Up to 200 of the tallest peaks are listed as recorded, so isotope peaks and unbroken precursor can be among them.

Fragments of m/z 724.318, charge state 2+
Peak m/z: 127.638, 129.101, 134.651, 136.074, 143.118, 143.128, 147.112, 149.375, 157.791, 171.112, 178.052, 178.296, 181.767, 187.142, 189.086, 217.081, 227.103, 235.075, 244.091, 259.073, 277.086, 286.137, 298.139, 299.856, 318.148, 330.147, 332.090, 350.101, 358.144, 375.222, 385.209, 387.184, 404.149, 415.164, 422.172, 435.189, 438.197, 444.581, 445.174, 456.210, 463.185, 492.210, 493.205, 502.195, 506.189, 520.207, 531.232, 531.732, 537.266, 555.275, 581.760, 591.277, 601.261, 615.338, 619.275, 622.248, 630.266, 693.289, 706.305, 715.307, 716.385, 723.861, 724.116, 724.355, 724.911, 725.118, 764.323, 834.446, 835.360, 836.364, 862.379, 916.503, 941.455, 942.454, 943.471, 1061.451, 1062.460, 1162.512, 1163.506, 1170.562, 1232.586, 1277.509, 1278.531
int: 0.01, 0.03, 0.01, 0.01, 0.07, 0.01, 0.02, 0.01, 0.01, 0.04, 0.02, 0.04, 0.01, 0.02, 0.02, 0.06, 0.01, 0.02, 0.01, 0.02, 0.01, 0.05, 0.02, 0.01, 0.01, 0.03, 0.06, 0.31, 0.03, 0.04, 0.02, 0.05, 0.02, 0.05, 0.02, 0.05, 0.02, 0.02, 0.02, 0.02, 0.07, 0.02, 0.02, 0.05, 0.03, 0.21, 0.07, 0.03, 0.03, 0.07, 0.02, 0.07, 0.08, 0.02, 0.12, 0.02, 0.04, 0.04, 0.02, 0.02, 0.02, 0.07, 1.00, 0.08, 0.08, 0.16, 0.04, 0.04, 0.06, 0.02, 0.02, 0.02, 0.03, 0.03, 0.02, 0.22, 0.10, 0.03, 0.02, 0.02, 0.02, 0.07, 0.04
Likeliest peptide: AVDTPEAAAEAC[Carbamidomethyl]DK
How sure: 0.99
PTMs: carbamidomethylation on C12 | Molecular formula: C58H94N16O25S | Calculated mass: 1446.6297 Da | Bonds covered: 10 of 13 | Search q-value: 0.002 | Stretches of unproven order: A1-V2, P5-E6, C12-D13
Labelled peaks:
y(1)-H2O	129.10
a(2)	143.12
y(1)	147.11
b(2)	171.11
b(3)	286.14
int. PEA	298.14
b(4)	387.18
y(3)	422.17
y(4)	493.21
y(10)++	531.23
y(10)++ M+1	531.73
y(11)++	581.76
y(5)	622.25
y(12)-H2O++	630.27
y(6)	693.29
p-H2O++	715.31
y(7)	764.32
y(8)	835.36
y(8) M+1	836.36
y(10)	1061.45
y(10) M+1	1062.46
y(11)	1162.51
y(11) M+1	1163.51
y(12)	1277.51

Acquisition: Protein cleavage by trypsin. MS instrument: LTQ Orbitrap Elite | fragmentation: HCD.